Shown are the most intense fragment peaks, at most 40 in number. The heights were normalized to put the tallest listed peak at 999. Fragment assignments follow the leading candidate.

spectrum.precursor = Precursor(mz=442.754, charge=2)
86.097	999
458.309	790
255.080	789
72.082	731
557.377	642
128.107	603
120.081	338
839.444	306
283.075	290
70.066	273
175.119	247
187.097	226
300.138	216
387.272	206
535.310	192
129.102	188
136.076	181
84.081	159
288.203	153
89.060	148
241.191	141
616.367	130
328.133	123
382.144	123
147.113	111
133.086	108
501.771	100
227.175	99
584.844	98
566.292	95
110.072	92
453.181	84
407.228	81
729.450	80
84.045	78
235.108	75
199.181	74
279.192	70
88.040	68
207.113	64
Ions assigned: y1+ +R at 175.119, y2+ +I at 288.203, y3+ +V at 387.272, y4+ +A at 458.309, y5+ +V at 557.377, y5++ at 279.192, b2+ +C(+125.05)V at 328.133, a2+ at 300.138, imm V at 72.082, imm L/I at 86.097
Best candidate: C(+125.05)VVAVIR
Certainty: 0.99
Modified residues: N-ethylmaleimide on C1
Monoisotopic mass: 883.4950 Da
Backbone bonds with an ion: 5 of 6
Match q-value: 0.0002
Protein's organism: Drosophila melanogaster
Precursor neutral mass: 883.493 Da
Order not shown by the fragments: C1-V2

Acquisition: Species of origin: Drosophila melanogaster. The sample: strain: S2R+; material: cells; genotype: control knockdown (lacZ dsRNA). Digest: trypsin. For these measurements the instrument was Q Exactive Plus and fragmentation was done by HCD.